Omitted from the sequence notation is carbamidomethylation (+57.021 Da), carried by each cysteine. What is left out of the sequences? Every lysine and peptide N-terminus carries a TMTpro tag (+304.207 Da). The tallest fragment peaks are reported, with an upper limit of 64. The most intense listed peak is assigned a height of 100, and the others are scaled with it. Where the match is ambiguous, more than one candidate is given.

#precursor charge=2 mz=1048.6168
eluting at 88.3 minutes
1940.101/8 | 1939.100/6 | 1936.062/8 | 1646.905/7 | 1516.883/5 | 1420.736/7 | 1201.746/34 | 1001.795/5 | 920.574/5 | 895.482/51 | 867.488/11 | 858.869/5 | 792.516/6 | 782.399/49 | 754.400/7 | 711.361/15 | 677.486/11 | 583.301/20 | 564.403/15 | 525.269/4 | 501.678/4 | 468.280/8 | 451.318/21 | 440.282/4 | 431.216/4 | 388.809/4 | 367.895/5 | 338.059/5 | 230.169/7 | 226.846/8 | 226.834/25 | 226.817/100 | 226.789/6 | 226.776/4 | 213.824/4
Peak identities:
y1 +K 451.318
y2 +L 564.403
y3 +I 677.486
y4 +D 792.516
y5 +Q 920.574
y8 +PAL 1201.746
b1 +Y 468.280
b2 +D 583.301
b3 +Q 711.361
b4 +A 782.399
b5 +I 895.482
a1 440.282
a4 754.400
a5 867.488
internal-PALQD 525.269
Leading candidate: YDQAIPALQDILK (prob. 0.99)
Elemental formula: C84[13C]14H160N18[15N]4O27
Mass error: +0.8 ppm
Bonds covered: 10 of 12
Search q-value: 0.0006
Protein's organism: Bdellovibrio bacteriovorus
Order not fixed by the main ion series: P6-L8

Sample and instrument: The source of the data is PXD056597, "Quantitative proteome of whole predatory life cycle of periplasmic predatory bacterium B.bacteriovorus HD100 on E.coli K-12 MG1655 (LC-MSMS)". The sample under study is from Bdellovibrio bacteriovorus HD100. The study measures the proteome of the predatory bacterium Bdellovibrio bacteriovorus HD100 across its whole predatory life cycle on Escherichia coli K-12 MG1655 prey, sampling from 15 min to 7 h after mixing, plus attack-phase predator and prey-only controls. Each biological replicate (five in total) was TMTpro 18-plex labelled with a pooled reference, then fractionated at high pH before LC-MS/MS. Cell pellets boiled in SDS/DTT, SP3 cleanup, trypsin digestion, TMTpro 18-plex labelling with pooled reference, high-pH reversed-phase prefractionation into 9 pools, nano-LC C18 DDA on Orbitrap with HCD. Experimental condition: strain: HD100 and K-12 MG1655; material: cell pellet; genotype: wild type; medium: Ca/HEPES buffer. Proteins were digested with trypsin. Instrument = Orbitrap Fusion Lumos.